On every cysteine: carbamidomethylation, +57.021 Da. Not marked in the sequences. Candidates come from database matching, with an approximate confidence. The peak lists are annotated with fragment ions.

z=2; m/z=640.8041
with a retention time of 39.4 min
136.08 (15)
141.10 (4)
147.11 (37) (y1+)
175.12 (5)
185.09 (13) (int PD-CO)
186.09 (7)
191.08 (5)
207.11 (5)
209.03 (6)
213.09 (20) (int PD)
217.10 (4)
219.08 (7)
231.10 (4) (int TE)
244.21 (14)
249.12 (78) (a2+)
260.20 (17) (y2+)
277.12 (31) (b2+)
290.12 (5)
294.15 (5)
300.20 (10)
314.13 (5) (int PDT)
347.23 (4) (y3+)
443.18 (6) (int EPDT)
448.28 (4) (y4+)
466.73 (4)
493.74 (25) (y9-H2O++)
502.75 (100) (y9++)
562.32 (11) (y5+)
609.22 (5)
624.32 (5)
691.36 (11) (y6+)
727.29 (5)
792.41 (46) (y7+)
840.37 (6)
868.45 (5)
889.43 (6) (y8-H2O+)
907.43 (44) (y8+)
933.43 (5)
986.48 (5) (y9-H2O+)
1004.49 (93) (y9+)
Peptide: FEPDTENTSLK
Estimated probability: 0.99
Formula: C55H85N13O22; Monoisotopic mass: 1279.5932 Da; Backbone bonds with an ion: 9 of 10; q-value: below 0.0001; Protein's organism: Entamoeba histolytica; Neutral mass: 1279.594 Da; Order not fixed by the main ion series: F1-E2

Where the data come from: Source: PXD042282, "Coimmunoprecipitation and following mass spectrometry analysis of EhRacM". The origin of the sample is Entamoeba histolytica HM-1:IMSS. Sample conditions: strain: HM-1:IMSS; material: trophozoites; genotype: HA-EhRacM overexpression; treatment: DSP crosslinking; medium: BIS medium; extract: anti-HA co-immunoprecipitation eluate. Peptides were generated by digestion with trypsin. MS/MS acquired on Orbitrap Fusion Lumos.